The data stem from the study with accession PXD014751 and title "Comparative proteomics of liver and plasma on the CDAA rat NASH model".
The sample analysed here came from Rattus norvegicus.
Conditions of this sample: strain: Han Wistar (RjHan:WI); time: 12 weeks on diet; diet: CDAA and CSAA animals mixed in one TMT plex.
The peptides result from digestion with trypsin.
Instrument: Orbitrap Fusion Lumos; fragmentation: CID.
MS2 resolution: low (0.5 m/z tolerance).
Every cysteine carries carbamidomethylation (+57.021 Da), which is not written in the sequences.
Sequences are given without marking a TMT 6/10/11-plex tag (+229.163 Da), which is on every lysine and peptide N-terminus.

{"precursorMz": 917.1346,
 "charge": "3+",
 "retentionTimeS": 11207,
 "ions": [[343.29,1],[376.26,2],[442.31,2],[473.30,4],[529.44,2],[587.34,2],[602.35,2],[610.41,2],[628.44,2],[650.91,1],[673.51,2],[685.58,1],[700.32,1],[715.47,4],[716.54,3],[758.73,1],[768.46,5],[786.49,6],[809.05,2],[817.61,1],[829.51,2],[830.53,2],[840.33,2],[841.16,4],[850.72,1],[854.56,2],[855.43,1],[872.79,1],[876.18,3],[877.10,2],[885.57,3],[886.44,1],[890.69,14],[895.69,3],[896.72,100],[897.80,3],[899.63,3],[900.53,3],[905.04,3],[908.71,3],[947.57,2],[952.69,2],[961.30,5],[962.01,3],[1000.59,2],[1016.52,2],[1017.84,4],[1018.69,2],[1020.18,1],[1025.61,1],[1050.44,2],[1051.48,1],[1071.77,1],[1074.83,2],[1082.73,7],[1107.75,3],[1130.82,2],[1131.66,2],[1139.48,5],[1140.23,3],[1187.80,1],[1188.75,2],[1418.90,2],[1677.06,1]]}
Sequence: SMDENLMHISYEAGILENPK (99%)
PTMs: only the fixed ones; Formula: C114[13C]8H195N27[15N]2O38S2; Monoisotopic mass: 2748.3868 Da; Error: -1.8 ppm; Bond coverage: 7 of 19; Taxon: Rattus norvegicus; Cleavage: one end was not made by the enzyme; Residues whose order the peaks leave open: S1-M7, H8-E12, G14-I15, P19-K20
Matched peaks: [(473.30, "y2"), (587.34, "y3"), (829.51, "y5"), (1050.44, "b7"), (840.33, "b12^2"), (876.18, "b13^2"), (961.30, "b15^2"), (1017.84, "b16^2"), (1051.48, "b7 isotope")]